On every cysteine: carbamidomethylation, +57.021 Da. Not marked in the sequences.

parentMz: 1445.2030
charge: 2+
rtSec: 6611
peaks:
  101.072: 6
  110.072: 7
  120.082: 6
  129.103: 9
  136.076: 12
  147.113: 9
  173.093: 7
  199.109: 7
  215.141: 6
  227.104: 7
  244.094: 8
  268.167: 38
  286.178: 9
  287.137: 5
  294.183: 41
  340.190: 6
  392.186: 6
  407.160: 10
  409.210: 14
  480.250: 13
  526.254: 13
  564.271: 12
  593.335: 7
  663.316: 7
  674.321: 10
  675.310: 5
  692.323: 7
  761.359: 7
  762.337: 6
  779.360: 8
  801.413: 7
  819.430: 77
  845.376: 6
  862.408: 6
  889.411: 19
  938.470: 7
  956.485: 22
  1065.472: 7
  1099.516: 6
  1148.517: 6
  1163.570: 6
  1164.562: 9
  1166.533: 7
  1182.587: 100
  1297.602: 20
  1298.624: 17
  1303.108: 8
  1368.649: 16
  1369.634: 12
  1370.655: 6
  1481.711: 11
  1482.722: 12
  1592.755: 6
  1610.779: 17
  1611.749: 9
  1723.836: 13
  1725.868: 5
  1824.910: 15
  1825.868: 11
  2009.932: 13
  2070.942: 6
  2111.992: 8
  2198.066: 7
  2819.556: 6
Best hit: ATIYDQSTGQTIELADPEHPELADFK
Certainty: 0.99
Modifications: none
Precursor mass error: +6.9 ppm
Share of listed intensity explained: 85%
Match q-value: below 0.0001
Taxon: Candida albicans
Order not shown by the fragments: A1-T2, Y4-D5, T8-Q10, P17-E18, P20-E21
Interpreted peaks: y1 = 147.113 | y2 = 294.183 | y3 = 409.210 | y4 = 480.250 | y5 = 593.335 | y7 = 819.430 | y8 = 956.485 | y10 = 1182.587 | y11 = 1297.602 | y12 = 1368.649 | y13 = 1481.711 | y14 = 1610.779 | y15 = 1723.836 | y16 = 1824.910 | y20 = 2198.066 | y21^2+ = 1163.570 | b2 = 173.093 | b3 = 286.178 | b5 = 564.271 | b6 = 692.323 | b7 = 779.360 | b10 = 1065.472 | b11 = 1166.533 | b19 = 2070.942 | b24^2+ = 1298.624 | y1-H2O = 129.103 | y3-NH3 = 392.186 | y7-H2O = 801.413 | y8-H2O = 938.470 | y10-H2O = 1164.562 | b3-H2O = 268.167 | b6-H2O = 674.321 | b6-NH3 = 675.310 | b7-H2O = 761.359 | b7-NH3 = 762.337 | b8-H2O = 862.408 | b11-H2O = 1148.517 | internal-PE-CO = 199.109 | internal-TI = 215.141 | internal-PE = 227.104 | internal-DQ = 244.094 | internal-TGQ = 287.137 | internal-PEL = 340.190 | internal-YDQ = 407.160 | internal-PELAD = 526.254 | imm. Q = 101.072 | imm. H = 110.072 | imm. F = 120.082 | imm. Y = 136.076 | y13 isotope = 1482.722

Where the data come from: Species of origin: Candida albicans. The sample: material: isolated mitochondria; extract: FASP trypsin digest. Peptides were produced with trypsin as the protease. These are HCD spectra acquired on LTQ Orbitrap Elite.